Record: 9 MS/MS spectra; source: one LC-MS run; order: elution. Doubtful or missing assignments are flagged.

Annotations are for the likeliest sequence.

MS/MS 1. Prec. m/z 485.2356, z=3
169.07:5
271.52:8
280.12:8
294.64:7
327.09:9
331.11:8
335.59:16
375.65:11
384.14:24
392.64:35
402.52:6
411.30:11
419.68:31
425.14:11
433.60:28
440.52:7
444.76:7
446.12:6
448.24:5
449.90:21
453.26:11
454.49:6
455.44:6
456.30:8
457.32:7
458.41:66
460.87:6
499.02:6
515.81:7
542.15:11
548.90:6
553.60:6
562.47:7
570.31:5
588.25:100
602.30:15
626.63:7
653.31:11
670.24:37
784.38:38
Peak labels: 588.25 y5, 294.64 y5++, 784.38 y7, 392.64 y7++, 562.47 y10++, 331.11 b3, 542.15 b5, 670.24 b6, 335.59 b6++, 433.60 b8++, 570.31 y5-H2O, 327.09 b6-H2O++ or b6-NH3++, 375.65 b7-H2O++ or b7-NH3++, 425.14 b8-H2O++ or b8-NH3++
Candidate peptides:
  [Carbamidomethyl]-TGDPNQPVPQDTK | 20%
  TGD[Carbamidomethyl]PNQPVPQDTK | 15%
The site of the modification is ambiguous.

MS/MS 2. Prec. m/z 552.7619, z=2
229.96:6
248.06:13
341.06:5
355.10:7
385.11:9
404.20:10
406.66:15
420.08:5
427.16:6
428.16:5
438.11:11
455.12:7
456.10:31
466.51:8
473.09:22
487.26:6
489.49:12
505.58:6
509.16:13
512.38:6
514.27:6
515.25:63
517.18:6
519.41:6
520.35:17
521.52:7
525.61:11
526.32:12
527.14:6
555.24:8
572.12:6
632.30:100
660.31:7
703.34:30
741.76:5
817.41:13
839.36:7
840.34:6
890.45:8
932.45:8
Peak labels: 248.06 y2, 404.20 y4, 632.30 y6, 703.34 y7, 817.41 y8, 932.45 y9, 473.09 b5, 572.12 b6, 385.11 b4-NH3, 455.12 b5-H2O, 456.10 b5-NH3, 555.24 b6-NH3, 839.36 b9-H2O, 515.25 y10-H2O++ or y5-H2O
Candidate peptides:
  GDDNAVT[Formyl]GVTK | 90%

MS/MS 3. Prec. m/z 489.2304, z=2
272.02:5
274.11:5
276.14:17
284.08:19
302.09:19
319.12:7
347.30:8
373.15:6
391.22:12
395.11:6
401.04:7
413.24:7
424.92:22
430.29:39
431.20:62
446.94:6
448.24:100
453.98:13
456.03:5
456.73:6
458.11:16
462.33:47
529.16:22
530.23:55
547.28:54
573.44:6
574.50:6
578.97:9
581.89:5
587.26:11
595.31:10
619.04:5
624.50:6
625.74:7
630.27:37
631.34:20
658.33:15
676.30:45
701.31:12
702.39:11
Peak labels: 276.14 y2, 391.22 y3, 448.24 y4, 547.28 y5, 676.30 y6, 302.09 b3, 431.20 b4, 530.23 b5, 587.26 b6, 373.15 y3-H2O, 658.33 y6-H2O, 284.08 b3-H2O, 413.24 b4-H2O
Candidate peptides:
  [Formyl]-SSVEVGDTR | 80%
  S[Formyl]SVEVGDTR | 5%
  SS[Formyl]VEVGDTR | 5%
The site of the modification is ambiguous.

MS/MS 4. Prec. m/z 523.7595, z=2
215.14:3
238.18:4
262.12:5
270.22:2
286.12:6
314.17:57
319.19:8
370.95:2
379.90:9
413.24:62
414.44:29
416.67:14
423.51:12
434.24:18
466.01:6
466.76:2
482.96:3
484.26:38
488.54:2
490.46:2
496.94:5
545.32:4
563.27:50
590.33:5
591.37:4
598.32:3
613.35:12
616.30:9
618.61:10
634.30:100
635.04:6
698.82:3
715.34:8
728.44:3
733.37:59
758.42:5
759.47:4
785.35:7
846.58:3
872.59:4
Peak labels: 262.12 y2, 319.19 y3, 434.24 y4, 563.27 y5, 634.30 y6, 733.37 y7, 416.67 y8++, 215.14 b2, 314.17 b3, 413.24 b4, 484.26 b5, 613.35 b6, 728.44 b7, 785.35 b8, 545.32 y5-H2O, 616.30 y6-H2O, 715.34 y7-H2O, 286.12 a3
Candidate peptides:
  [Formyl]-SVVVAEDGSR | 90%

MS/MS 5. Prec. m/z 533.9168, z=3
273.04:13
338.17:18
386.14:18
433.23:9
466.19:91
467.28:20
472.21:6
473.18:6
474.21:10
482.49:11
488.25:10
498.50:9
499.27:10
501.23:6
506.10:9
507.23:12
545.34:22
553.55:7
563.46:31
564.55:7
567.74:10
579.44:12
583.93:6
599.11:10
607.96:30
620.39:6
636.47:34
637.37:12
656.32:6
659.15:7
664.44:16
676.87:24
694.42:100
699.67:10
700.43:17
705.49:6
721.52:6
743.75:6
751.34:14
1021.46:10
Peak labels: 338.17 y2, 466.19 y3, 579.44 y4, 636.47 y5, 751.34 y6, 433.23 y7++, 607.96 y10++, 664.44 y11++, 699.67 y12++, 743.75 y13++, 273.04 b3, 386.14 b4, 620.39 b6, 1021.46 b10, 567.74 b11++, 467.28 y3 isotope, 637.37 y5 isotope
Candidate peptides:
  NSAISFDNS[Formyl]GIQYR | 90%

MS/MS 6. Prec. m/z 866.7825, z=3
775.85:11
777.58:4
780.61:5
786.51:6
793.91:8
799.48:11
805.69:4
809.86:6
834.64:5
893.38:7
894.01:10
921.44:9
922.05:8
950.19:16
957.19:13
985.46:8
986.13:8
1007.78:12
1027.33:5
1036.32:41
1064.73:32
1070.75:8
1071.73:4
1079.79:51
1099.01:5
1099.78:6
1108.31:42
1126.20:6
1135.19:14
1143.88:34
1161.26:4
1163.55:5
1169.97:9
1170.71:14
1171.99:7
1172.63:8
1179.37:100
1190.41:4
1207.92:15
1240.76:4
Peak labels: 834.64 y6, 893.38 y14++, 950.19 y15++, 985.46 y16++, 1036.32 y17++, 1064.73 y18++, 1108.31 y19++, 1207.92 y21++
Candidate peptides:
  AIAQSGTAISSWSVNYQPLK[Carbamidomethyl]YTR | 30%

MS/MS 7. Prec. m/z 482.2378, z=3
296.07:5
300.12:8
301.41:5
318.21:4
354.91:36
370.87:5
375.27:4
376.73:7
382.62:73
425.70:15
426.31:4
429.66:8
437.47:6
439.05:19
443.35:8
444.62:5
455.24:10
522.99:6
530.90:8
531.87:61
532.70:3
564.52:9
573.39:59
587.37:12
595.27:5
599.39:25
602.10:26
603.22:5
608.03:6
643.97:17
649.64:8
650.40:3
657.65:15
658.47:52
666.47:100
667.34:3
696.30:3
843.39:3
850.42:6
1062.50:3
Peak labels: 318.21 y3, 455.24 y4, 602.10 y5, 375.27 y6++, 850.42 y7, 425.70 y7++, 1062.50 y9, 531.87 y9++, 354.91 y9+++, 573.39 y10++, 382.62 y10+++, 666.47 y11++, 444.62 y11+++, 300.12 b2, 595.27 b5, 696.30 b6, 843.39 b7, 649.64 b11++, 564.52 b9++ or y10-H2O++, 657.65 y11-H2O++ or y11-NH3++, 603.22 y5 isotope
Candidate peptides:
  IWT[Dehydrated]PDTFFHNGK | 85%

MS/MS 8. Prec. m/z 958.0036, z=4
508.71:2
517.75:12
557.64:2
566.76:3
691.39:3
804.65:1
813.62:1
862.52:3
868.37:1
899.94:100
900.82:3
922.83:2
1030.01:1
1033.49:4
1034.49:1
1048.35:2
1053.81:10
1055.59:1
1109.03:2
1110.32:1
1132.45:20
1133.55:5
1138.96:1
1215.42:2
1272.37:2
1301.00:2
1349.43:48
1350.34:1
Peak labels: 691.39 y12++, 1053.81 y19++, 1349.43 y26++, 899.94 y26+++, 1033.49 b11, 1132.45 b12, 1133.55 b12 isotope
Candidate peptides:
  RLS[Phospho]PPGGSGSGVPGGGPLLPTAGRELPPEEELVSLQLK | 35%
  RLSPPGGS[Phospho]GSGVPGGGPLLPTAGRELPPEEELVSLQLK | 10%
  RLSPPGGSGS[Phospho]GVPGGGPLLPTAGRELPPEEELVSLQLK | 10%
The site of the modification is ambiguous.

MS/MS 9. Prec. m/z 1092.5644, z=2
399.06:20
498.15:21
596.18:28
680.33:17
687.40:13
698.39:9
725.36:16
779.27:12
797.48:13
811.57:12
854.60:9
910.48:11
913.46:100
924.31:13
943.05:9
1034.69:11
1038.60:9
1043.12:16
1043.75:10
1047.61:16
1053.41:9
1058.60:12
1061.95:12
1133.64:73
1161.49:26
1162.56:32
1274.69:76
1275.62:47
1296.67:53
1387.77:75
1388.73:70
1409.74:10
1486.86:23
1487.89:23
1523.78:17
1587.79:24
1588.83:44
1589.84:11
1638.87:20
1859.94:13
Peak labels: -
Candidate peptides: unassigned

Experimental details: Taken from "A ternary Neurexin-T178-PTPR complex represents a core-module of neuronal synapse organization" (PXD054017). The study's record names Mus musculus and Rattus norvegicus. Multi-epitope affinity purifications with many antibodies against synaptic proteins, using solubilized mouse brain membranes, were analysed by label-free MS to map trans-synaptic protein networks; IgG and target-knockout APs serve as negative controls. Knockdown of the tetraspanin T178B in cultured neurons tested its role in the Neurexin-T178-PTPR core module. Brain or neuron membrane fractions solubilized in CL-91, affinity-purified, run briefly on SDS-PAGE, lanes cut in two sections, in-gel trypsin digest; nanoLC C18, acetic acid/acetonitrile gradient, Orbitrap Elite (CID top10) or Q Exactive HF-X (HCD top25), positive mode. Protease: trypsin. Fragment m/z values are accurate only to about 0.5.